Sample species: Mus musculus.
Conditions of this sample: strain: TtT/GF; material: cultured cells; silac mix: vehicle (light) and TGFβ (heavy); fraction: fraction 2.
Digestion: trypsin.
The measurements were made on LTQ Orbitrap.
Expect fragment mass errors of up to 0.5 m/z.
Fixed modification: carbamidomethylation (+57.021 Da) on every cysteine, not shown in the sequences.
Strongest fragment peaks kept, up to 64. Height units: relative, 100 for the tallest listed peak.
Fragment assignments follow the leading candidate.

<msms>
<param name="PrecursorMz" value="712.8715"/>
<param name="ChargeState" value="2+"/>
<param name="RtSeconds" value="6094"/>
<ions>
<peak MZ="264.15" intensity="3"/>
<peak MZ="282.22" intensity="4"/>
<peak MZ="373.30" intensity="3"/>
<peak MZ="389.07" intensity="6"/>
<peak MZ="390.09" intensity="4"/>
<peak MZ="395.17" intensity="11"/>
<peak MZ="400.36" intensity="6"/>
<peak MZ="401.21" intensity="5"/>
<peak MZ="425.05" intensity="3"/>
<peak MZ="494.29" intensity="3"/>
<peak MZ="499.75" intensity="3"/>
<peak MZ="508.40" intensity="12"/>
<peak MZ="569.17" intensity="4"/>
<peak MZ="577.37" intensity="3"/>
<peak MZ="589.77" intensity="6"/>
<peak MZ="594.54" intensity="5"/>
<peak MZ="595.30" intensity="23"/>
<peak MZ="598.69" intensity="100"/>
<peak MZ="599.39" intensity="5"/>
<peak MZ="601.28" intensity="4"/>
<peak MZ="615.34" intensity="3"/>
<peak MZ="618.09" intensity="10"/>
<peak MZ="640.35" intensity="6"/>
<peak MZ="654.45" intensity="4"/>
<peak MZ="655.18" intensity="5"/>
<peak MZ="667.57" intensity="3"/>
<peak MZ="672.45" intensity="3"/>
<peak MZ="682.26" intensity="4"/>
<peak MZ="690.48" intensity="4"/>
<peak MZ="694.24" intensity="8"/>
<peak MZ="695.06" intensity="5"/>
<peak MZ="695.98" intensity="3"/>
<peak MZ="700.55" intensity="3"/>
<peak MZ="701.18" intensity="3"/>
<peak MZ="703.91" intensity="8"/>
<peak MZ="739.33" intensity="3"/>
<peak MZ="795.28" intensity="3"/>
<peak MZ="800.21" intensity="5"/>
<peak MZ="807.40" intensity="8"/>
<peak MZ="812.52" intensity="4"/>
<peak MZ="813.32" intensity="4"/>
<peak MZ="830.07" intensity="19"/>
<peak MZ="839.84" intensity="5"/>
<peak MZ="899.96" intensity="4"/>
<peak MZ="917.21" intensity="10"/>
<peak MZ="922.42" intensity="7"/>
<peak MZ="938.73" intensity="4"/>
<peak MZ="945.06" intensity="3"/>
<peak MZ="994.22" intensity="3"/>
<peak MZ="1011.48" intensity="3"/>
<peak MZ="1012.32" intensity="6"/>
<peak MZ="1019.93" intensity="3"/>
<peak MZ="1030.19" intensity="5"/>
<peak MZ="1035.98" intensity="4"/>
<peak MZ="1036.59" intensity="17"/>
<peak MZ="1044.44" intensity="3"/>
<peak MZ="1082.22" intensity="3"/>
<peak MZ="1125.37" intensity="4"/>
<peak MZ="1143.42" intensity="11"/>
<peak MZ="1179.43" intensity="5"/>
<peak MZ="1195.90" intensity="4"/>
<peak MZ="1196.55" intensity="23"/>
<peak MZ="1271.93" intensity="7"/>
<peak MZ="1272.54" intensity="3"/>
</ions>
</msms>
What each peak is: [(282.22, "y2 +EK[Label:13C(6)]"), (395.17, "y3 +L"), (508.40, "y4 +L"), (595.30, "y5 +S"), (807.40, "y7 +VL"), (922.42, "y8 +D"), (1036.59, "y9 +N"), (1196.55, "y10 +C"), (598.69, "y10++"), (389.07, "b3 +DIC"), (618.09, "b5 +ND"), (917.21, "b8 +VLS"), (1143.42, "b10 +LL"), (1272.54, "b11 +E"), (264.15, "y2-H2O"), (1179.43, "y10-NH3"), (813.32, "b7-NH3"), (1012.32, "b9-H2O"), (1125.37, "b10-H2O"), (703.91, "precursor-H2O++")]
Candidates:
* DICNDVLSLLEK[Label:13C(6)]: 99%
Mass error: -2.8 ppm
Explained intensity: 59%
Backbone bonds with an ion: 9 of 11
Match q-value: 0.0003
From protein: 14-3-3 protein zeta/delta (Ywhaz, P63101)
Order taken from the database: D1-I2, V6-L7